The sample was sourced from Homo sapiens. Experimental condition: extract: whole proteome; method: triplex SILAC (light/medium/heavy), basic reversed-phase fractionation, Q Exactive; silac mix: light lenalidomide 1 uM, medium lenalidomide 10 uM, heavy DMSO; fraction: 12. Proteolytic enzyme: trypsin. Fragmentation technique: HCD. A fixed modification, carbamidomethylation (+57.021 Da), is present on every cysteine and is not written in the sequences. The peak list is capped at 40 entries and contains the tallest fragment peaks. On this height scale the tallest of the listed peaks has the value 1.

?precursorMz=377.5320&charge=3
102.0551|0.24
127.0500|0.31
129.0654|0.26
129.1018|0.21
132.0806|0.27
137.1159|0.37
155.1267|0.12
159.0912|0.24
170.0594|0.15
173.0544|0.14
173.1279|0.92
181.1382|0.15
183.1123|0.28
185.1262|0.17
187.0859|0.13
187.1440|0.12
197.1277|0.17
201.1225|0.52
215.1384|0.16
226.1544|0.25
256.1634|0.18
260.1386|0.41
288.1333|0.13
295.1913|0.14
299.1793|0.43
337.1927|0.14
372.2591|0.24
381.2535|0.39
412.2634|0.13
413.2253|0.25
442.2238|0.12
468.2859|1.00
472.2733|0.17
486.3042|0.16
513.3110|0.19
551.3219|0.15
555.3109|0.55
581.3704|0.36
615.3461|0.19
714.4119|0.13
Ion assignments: 102.06 [imm. E], 129.10 [y1-H2O], 159.09 [imm. W], 260.14 [a2], 288.13 [b2], 372.26 [y3], 413.23 [y7-H2O²⁺], 486.30 [y4], 615.35 [y5], 714.41 [y6]
Likeliest peptide: TWEVENPKK
Match probability: 99%
Other possibilities: none
Precursor mass error: -2.3 ppm
Explained intensity: 21%
Backbone bonds with an ion: 5 of 8
From protein: WD repeat-containing protein 70 (WDR70, Q9NW82)
Residues: 310-318
Species: Homo sapiens